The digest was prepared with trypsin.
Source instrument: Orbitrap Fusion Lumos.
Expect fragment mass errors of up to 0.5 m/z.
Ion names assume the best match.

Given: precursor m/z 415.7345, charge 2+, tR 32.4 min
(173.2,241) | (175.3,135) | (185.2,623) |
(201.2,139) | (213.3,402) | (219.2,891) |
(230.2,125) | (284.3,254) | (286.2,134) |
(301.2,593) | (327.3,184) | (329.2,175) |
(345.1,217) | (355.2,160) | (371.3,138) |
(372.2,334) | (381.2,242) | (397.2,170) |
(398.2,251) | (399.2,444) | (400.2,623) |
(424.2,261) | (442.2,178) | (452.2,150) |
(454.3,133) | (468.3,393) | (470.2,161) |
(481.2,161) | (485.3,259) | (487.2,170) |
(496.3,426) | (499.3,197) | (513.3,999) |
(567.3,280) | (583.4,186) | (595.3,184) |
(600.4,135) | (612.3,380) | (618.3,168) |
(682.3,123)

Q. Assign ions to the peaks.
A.
m/z 185.2: a2
m/z 201.2: y2-H2O
m/z 213.3: b2
m/z 219.2: y2
m/z 284.3: b3
m/z 371.3: a4
m/z 381.2: b4-H2O
m/z 399.2: b4
m/z 485.3: a5
m/z 496.3: b5-NH3
m/z 513.3: b5
m/z 595.3: b6-NH3
m/z 600.4: y6-H2O
m/z 612.3: b6
m/z 618.3: y6
m/z 682.3: b7-NH3

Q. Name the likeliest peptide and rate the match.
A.
1) LVADNVSL - 0.98

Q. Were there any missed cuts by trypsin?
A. Count: 0.

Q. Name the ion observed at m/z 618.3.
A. m/z 618.3 represents y6, namely the last 6 residues (ADNVSL), charge 1+.

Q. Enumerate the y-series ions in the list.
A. y2 and y6.

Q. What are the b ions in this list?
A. b2, b3, b4, b5 and b6.